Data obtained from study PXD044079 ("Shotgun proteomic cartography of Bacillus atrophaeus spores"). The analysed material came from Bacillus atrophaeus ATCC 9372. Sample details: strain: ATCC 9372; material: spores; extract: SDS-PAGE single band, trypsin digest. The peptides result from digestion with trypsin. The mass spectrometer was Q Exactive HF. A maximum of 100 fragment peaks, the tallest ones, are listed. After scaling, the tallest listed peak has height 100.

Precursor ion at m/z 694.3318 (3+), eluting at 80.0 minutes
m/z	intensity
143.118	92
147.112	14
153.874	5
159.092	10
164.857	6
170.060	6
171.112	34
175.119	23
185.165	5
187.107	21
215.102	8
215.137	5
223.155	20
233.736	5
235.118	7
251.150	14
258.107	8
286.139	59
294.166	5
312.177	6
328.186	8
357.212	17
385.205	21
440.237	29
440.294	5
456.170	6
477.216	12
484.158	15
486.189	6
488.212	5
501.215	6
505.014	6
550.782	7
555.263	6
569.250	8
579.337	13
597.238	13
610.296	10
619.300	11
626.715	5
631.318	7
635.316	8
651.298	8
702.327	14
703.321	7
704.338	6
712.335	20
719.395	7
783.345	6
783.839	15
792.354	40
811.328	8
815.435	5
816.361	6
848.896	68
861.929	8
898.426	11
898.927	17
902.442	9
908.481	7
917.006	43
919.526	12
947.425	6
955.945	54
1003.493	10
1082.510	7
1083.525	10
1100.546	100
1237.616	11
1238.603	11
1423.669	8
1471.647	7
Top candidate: GIDVIC[Carbamidomethyl]GEHPTSLFDQHR
P(correct): 0.99
Mods: carbamidomethylation on C6 | Molecular formula: C89H137N27O29S | Calculated mass: 2079.9796 Da | Intensity explained: 70% | Bonds covered: 14 of 17 | Protein: UDP-N-acetylmuramoylalanine--D-glutamate ligase (murD, A0ABM5LW72) | Protein's organism: Bacillus atrophaeus | Observed mass: 2079.974 Da
Annotation:
143.12,a2
171.11,b2
175.12,y1
187.11,internal-DV-CO
215.10,internal-DV
235.12,internal-HP
286.14,b3
294.17,y2-H2O
312.18,y2
328.19,internal-IDV
357.21,a4
385.21,b4
440.24,y3
484.16,internal-C[Carbamidomethyl]GEH
550.78,y9^2
555.26,y4
610.30,y10-H2O^2
619.30,y10^2
702.33,y5
703.32,y12-H2O^2
712.34,y12^2
783.35,y13-H2O^2
783.84,y13-NH3^2
792.35,y13^2
848.90,y14^2
898.43,y15^2
898.93,y15^2+i
902.44,y7
947.43,y16-NH3^2
955.95,y16^2
1003.49,y8
1083.53,y9-NH3
1100.55,y9
1237.62,y10
1423.67,y12